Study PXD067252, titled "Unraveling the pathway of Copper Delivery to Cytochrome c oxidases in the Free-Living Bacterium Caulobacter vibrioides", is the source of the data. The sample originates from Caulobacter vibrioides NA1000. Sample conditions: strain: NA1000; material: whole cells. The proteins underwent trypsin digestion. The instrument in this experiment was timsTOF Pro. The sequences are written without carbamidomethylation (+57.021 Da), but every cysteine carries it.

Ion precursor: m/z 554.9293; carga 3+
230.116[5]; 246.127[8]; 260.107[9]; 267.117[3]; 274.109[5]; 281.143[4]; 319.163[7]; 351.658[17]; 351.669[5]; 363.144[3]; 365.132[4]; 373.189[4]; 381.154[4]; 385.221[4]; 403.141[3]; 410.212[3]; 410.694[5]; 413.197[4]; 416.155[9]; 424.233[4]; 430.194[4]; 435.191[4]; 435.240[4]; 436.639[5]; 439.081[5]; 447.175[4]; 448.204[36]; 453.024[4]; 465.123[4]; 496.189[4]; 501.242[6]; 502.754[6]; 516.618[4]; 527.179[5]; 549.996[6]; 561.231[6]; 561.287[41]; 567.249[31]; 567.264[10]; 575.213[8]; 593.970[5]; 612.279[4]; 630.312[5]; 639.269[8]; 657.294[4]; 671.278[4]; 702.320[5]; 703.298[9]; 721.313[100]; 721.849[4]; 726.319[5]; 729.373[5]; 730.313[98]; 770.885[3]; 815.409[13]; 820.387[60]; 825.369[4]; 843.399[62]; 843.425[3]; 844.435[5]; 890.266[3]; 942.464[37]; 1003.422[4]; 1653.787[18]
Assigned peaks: 260.107 internal-VC, 281.143 y5++, 319.163 y3, 373.189 internal-IVC, 381.154 internal-QHD, 410.694 y7++, 413.197 b7-H2O++, 416.155 internal-HDY, 430.194 y4-H2O, 435.191 b4-NH3, 448.204 y4, 561.287 y5, 567.249 b5, 702.320 a6, 703.298 y6-H2O, 721.313 y6, 730.313 b6, 820.387 y7, 843.399 b7, 942.464 b8
Peptide candidates: {"SVQHDYIVCLEDGK": "near certain, 99%"}
Elemental formula: C71H111N19O25S; Precursor mass error: -3.5 ppm; Matched intensity: 69%; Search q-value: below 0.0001; Protein's organism: Caulobacter vibrioides; Neutral mass: 1661.766 Da